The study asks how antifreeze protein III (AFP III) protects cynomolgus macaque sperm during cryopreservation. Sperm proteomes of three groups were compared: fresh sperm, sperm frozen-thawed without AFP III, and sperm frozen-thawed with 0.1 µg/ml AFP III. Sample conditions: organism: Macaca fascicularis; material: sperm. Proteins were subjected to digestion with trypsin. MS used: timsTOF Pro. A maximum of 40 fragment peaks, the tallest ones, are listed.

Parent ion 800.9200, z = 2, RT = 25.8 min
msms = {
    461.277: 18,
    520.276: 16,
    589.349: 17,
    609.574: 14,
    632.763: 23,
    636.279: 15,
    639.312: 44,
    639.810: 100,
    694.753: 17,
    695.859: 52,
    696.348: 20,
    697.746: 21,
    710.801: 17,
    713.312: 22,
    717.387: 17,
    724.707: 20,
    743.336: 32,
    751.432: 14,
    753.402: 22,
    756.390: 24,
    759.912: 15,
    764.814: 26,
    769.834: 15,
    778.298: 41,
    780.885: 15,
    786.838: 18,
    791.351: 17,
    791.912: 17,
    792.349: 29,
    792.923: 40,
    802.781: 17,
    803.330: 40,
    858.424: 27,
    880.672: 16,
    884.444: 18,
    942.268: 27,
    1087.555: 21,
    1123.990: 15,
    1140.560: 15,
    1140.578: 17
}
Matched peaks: 756.39 is y7, 884.44 is y8 +Q, 1140.58 is y10 +QQ, 639.31 is y11 2+ +H, 695.86 is y12 2+ +L, 461.28 is b4, 589.35 is b5 +Q, 717.39 is b6 +Q, 1087.56 is b10, 791.91 is prec-H2O 2+
Candidates, best first: {"PLLHQQQGQGPLER": "firm"}
Molecular formula: C69H113N23O21; Calculated mass: 1599.8481 Da; Share of listed intensity explained: 25%; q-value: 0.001; Neutral mass: 1599.825 Da; Stretches of unproven order: P1-L2, G8-G10, P11-R14